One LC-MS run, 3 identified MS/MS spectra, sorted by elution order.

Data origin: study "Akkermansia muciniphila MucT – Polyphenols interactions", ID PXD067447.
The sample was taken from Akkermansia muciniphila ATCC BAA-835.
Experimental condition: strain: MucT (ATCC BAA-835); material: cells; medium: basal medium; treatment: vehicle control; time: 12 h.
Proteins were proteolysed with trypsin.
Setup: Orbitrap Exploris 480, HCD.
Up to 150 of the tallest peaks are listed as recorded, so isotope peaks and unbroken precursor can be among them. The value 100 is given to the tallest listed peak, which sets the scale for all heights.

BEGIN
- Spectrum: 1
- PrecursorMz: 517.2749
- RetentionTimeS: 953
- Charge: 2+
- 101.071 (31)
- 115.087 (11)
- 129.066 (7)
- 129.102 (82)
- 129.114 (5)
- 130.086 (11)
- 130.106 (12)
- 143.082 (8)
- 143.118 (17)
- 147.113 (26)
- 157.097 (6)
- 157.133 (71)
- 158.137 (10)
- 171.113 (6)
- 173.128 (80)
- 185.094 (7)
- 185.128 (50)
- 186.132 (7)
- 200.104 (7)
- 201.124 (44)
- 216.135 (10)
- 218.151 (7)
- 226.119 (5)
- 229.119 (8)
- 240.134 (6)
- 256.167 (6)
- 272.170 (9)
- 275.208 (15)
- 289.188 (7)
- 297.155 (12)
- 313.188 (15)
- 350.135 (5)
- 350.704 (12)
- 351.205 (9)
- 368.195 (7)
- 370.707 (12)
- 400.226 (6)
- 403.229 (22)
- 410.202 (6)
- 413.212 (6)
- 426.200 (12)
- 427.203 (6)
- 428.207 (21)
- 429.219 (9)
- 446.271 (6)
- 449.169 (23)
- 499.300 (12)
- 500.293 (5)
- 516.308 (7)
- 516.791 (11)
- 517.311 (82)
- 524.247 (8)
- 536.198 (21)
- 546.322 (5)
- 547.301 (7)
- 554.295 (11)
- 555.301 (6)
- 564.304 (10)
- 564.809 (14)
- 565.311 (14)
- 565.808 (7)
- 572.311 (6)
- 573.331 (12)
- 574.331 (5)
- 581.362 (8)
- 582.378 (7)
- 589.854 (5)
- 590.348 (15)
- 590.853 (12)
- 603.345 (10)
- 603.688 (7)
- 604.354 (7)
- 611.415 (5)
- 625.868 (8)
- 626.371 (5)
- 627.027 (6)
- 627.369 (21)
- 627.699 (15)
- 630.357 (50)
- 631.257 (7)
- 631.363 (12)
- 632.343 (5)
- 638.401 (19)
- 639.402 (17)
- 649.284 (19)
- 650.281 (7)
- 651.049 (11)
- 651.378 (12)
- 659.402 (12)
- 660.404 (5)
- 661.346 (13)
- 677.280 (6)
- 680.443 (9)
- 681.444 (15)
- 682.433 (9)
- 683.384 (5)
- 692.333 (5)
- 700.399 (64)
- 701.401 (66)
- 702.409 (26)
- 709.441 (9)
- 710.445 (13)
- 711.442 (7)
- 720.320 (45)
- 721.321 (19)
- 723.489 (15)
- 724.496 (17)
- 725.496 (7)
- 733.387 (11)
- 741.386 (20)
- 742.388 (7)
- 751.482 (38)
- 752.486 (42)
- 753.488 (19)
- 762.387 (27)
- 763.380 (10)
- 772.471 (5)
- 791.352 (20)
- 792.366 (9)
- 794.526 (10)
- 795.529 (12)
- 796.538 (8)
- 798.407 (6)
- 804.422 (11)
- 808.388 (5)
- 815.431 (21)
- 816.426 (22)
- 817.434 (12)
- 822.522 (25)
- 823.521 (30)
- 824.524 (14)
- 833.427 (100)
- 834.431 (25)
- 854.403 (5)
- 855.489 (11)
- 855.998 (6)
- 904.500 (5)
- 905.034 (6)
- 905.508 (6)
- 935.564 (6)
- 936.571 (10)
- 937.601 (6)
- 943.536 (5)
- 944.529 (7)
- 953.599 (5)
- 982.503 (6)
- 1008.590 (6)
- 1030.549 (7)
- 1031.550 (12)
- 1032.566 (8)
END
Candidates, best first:
* TVATNFQPR	almost certain, 99%
PTMs: none
Calculated mass: 1032.5352 Da
Mass error: +0.0 ppm
Annotated peaks: immonium Q at 101.07, immonium R at 129.11, a2 at 173.13, b2 at 201.12, y2 at 272.17, y3 at 400.23, y4 at 547.30, y5 at 661.35, b7 at 762.39, y7-H2O at 815.43, y7 at 833.43, y7 M+1 at 834.43
Further peaks fit a co-eluting peptide: LAAVTRPLLPSKDPAQEKK/4 at m/z 516.31, with y1 at 147.11, b2 at 185.13, b3 at 256.17, y2 at 275.21, y5 at 603.35, y6 at 700.40, b7 at 709.44, b8 at 822.52, y9 at 1030.55

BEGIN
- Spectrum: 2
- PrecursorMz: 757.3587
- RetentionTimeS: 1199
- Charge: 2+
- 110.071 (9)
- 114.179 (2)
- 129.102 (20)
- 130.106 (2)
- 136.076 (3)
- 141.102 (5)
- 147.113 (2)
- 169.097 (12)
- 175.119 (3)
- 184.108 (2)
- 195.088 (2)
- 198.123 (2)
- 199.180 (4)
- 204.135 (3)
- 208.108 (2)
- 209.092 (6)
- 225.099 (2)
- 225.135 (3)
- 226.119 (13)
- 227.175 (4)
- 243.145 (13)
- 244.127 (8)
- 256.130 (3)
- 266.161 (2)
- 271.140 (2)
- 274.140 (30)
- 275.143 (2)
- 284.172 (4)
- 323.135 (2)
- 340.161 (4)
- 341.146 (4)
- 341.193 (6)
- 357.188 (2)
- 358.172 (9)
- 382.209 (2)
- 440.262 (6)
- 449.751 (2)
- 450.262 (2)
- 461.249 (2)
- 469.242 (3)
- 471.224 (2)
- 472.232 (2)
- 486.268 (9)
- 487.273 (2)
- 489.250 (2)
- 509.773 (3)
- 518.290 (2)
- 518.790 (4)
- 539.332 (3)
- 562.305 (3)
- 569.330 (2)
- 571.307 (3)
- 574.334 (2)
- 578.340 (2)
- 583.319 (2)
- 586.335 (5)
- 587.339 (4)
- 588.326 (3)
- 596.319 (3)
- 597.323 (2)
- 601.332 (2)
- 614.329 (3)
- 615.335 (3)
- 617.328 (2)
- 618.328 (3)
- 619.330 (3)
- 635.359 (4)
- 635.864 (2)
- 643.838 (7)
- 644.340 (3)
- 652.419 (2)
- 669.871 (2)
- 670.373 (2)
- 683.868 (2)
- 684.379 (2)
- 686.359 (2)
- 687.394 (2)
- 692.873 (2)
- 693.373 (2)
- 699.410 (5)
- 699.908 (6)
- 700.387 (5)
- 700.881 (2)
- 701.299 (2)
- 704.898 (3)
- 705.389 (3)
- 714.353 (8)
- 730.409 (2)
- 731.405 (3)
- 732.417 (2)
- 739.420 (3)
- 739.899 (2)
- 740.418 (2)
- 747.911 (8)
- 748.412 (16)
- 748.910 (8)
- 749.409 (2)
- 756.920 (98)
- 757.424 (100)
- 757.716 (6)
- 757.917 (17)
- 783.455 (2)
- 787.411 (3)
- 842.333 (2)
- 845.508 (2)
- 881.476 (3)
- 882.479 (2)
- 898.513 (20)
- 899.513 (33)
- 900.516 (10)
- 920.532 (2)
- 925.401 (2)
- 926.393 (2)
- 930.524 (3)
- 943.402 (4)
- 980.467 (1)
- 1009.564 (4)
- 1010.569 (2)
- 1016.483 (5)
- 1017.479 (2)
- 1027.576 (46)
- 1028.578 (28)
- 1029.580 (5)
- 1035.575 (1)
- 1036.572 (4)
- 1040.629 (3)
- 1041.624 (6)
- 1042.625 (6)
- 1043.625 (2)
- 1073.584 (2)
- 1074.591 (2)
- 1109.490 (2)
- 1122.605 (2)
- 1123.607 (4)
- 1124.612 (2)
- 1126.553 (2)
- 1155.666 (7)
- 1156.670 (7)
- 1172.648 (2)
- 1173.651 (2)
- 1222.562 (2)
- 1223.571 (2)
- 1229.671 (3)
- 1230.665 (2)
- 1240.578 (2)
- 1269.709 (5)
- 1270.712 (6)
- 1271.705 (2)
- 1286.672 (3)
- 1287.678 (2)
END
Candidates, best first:
* QNPASSQETPSIPAS	highly likely, 90%
PTMs: none
Calculated mass: 1512.7056 Da
Mass error: -1.8 ppm
Annotated peaks: b2-H2O at 225.10, y3-H2O at 256.13, y3 at 274.14, y3 M+1 at 275.14, b3-NH3 at 323.14, b3 at 340.16, y6 at 571.31, b9-H2O at 925.40, b9-NH3 at 926.39, b9 at 943.40, y10 at 1016.48, y10 M+1 at 1017.48, b11-H2O at 1109.49, b12-H2O at 1222.56, b12-H2O M+1 at 1223.57, b12 at 1240.58
Further peaks fit a co-eluting peptide: DKNKPFMLVVGHK/2 at m/z 756.92, with y1 at 147.11, b2 at 244.13, y2 at 284.17, y3 at 341.19, b3 at 358.17, y4 at 440.26, b4 at 486.27, y5 at 539.33, b5 at 583.32, y7 at 783.46, y8 at 930.52, y9 at 1027.58, b9 at 1073.58, y10 at 1155.67, b10 at 1172.65, b11 at 1229.67, y11 at 1269.71

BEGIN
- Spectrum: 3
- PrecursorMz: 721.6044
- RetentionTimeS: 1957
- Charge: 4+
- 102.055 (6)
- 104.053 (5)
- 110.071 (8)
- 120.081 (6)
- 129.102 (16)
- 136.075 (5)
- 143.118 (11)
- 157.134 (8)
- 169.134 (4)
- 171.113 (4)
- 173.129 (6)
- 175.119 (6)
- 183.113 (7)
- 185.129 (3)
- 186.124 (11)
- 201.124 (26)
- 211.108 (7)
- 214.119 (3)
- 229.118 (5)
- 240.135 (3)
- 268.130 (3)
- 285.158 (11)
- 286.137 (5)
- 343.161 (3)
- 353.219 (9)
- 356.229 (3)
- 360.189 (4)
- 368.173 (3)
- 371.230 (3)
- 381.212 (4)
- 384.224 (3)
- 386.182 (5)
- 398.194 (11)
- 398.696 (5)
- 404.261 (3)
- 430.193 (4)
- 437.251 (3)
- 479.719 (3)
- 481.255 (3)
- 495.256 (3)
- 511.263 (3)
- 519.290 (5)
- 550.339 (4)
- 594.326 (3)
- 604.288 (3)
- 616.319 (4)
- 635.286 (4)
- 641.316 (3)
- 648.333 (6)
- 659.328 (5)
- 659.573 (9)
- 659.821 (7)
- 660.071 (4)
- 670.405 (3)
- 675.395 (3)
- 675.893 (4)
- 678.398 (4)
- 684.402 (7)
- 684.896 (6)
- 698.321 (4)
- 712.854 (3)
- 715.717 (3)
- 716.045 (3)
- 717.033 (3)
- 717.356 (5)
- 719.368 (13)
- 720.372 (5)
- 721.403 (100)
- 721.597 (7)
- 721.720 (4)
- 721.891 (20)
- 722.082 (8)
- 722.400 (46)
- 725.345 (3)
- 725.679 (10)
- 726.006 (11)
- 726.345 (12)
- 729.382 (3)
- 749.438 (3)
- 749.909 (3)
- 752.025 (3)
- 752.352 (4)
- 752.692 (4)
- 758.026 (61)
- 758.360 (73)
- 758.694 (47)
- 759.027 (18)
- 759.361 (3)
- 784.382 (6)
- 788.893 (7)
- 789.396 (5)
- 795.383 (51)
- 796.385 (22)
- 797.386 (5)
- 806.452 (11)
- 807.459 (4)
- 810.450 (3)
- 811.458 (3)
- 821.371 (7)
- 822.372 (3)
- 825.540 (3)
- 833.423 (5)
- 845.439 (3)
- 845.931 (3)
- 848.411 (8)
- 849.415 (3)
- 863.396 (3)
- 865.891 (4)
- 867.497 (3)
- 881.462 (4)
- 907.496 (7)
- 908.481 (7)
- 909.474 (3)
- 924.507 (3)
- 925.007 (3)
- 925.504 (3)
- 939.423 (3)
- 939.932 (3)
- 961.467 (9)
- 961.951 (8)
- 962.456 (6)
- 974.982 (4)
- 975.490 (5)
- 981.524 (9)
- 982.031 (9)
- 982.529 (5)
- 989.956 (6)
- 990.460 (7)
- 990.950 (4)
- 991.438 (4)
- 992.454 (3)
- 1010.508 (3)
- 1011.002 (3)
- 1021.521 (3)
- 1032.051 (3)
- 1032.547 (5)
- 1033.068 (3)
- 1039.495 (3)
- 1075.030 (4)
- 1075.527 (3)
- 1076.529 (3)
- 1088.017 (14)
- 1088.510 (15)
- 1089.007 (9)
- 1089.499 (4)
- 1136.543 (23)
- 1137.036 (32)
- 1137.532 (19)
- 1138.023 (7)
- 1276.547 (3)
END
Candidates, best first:
* EVGINVPPVTFYKYSSSGHWNNTMR	almost certain, 99%
PTMs: none
Calculated mass: 2882.3810 Da
Mass error: +2.6 ppm
Annotated peaks: a1 at 102.06, immonium M at 104.05, immonium H at 110.07, immonium F at 120.08, immonium Y at 136.08, y1 at 175.12, a2 at 201.12, b2-H2O at 211.11, b2 at 229.12, b3-H2O at 268.13, int(GIN) at 285.16, b3 at 286.14, y9 3+ at 368.17, b4-H2O at 381.21, int(VGIN) at 384.22, y7 2+ at 479.72, b5-H2O at 495.26, b6-H2O at 594.33, y5 at 635.29, prec-NH3 4+ at 717.36, y18 3+ at 725.68, y19 3+ at 758.03, y19 3+ M+1 at 758.36, y19 3+ M+2 at 758.69, y19 3+ M+3 at 759.03, b8 at 806.45, b8 M+1 at 807.46, y6 at 821.37, y6 M+1 at 822.37, y14 2+ at 865.89, y15 2+ at 939.42, y15 2+ M+1 at 939.93, y16 2+ at 989.96, y16 2+ M+1 at 990.46, y17 2+ at 1039.50, y18 2+ at 1088.02, y18 2+ M+1 at 1088.51, y18 2+ M+2 at 1089.01, y19 2+ at 1136.54, y19 2+ M+1 at 1137.04, y19 2+ M+2 at 1137.53, y11 at 1276.55